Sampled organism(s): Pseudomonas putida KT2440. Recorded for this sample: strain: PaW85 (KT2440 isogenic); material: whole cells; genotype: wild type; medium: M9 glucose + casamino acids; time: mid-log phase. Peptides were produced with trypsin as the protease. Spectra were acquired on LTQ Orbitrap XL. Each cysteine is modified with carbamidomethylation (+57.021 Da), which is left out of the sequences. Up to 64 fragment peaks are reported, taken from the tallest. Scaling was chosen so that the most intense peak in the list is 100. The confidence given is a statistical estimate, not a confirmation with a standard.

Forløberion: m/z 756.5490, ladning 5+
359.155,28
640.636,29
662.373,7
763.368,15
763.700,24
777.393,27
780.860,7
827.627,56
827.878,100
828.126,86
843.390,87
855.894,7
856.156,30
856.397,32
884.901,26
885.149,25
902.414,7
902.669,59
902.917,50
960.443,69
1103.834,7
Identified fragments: {"359.16": "b4", "640.64": "y17(3+)", "662.37": "y6", "763.37": "y21(3+)", "763.70": "y21(3+) iso1", "777.39": "y7", "843.39": "y15(2+)", "902.92": "y16-H2O(2+)", "960.44": "y17(2+)"}
First choice: TAADLGMTNSHFMNPTGLPHPEHYSSAHDMATLAR - 60%
Observed mass: 3777.709 Da